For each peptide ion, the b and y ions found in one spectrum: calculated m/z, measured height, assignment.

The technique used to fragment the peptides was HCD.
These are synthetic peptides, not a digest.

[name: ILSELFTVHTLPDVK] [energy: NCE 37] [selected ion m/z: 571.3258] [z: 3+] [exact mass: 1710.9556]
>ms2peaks
- 147.1128 | 49 (y1)
- 227.1754 | 33 (b2)
- 246.1812 | 100 (y2)
- 314.2074 | 3 (b3)
- 361.2082 | 5 (y3)
- 405.2294 | 8 (y7^2)
- 443.2500 | 7 (b4)
- 454.7636 | 2 (y8^2)
- 458.2609 | 64 (y4)
- 505.2875 | 3 (y9^2)
- 571.3450 | 35 (y5)
- 578.8217 | 5 (y10^2)
- 635.3637 | 8 (y11^2)
- 672.3926 | 23 (y6)
- 699.8850 | 1 (y12^2)
- 743.4010 | 4 (y13^2)
- 809.4516 | 36 (y7)
- 908.5200 | 13 (y8)
- 1009.5677 | 21 (y9)
- 1141.6252 | 1 (b10)
- 1156.6361 | 16 (y10)
- 1269.7201 | 4 (y11)

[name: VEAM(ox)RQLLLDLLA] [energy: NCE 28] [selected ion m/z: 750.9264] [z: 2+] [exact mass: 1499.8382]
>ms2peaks
- 203.1390 | 11 (y2)
- 229.1183 | 7 (b2)
- 316.2231 | 2 (y3)
- 422.7209 | 3 (b7^2)
- 431.2500 | 2 (y4)
- 479.2629 | 15 (b8^2)
- 535.8050 | 10 (b9^2)
- 593.3184 | 100 (b10^2)
- 649.8605 | 21 (b11^2)
- 657.4182 | 1 (y6)
- 706.4025 | 4 (b12^2)
- 731.3505 | 2 (b6)
- 844.4346 | 8 (b7)
- 957.5186 | 14 (b8)
- 1070.6027 | 11 (b9)
- 1185.6296 | 19 (b10)
- 1298.7137 | 14 (b11)

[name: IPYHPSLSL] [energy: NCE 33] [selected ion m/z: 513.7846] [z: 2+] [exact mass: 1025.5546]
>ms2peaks
- 110.0706 | 31 (Imm-H)
- 132.1019 | 67 (y1)
- 211.1441 | 9 (b2)
- 219.1339 | 100 (y2)
- 304.6632 | 1 (b5^2)
- 332.2180 | 6 (y3)
- 348.1792 | 22 (b6^2)
- 374.2074 | 2 (b3)
- 404.7213 | 3 (b7^2)
- 419.2500 | 1 (y4)
- 448.2372 | 15 (b8^2)
- 457.2425 | 26 (y8^2)
- 511.2664 | 45 (b4)
- 516.3028 | 52 (y5)
- 608.3191 | 2 (b5)
- 653.3617 | 12 (y6)
- 695.3511 | 43 (b6)
- 808.4352 | 20 (b7)
- 816.4250 | 11 (y7)
- 895.4672 | 19 (b8)
- 913.4778 | 62 (y8)

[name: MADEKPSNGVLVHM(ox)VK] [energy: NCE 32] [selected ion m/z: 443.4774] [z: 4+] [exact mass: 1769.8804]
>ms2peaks
- 147.1128 | 12 (y1)
- 203.0849 | 20 (b2)
- 246.1812 | 5 (y2)
- 265.6414 | 28 (y4^2)
- 315.1756 | 19 (y5^2)
- 318.1118 | 5 (b3)
- 371.7177 | 24 (y6^2)
- 393.2166 | 36 (y3)
- 399.5534 | 4 (y11^3)
- 421.2519 | 3 (y7^2)
- 442.2517 | 4 (y12^3)
- 449.7626 | 2 (y8^2)
- 465.7029 | 2 (b9^2)
- 485.2659 | 5 (y13^3)
- 506.7841 | 3 (y9^2)
- 523.6082 | 3 (y14^3)
- 530.2755 | 100 (y4)
- 547.2872 | 7 (y15^3)
- 550.3000 | 10 (y10^2)
- 598.8264 | 52 (y11^2)
- 629.3439 | 65 (y5)
- 662.8739 | 10 (y12^2)
- 727.3952 | 5 (y13^2)
- 742.4280 | 73 (y6)
- 784.9087 | 6 (y14^2)
- 841.4964 | 3 (y7)
- 930.3986 | 2 (b9)
- 1029.4669 | 2 (b10)
- 1099.5929 | 6 (y10)
- 1196.6456 | 5 (y11)

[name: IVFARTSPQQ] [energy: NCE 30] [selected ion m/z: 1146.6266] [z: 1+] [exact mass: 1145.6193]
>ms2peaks
- 360.2282 | 17 (b3)
- 372.1878 | 100 (y3)
- 431.2653 | 12 (b4)
- 459.2198 | 50 (y4)
- 560.2675 | 9 (y5)
- 587.3664 | 46 (b5)
- 688.4141 | 25 (b6)
- 775.4461 | 32 (b7)
- 787.4057 | 10 (y7)
- 1000.5574 | 75 (b9)

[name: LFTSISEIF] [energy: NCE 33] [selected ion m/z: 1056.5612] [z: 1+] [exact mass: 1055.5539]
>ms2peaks
- 166.0863 | 6 (y1)
- 261.1598 | 100 (b2)
- 279.1703 | 21 (y2)
- 362.2074 | 47 (b3)
- 449.2395 | 41 (b4)
- 495.2449 | 4 (y4)
- 562.3235 | 18 (b5)
- 649.3555 | 14 (b6)
- 778.3981 | 15 (b7)
- 891.4822 | 5 (b8)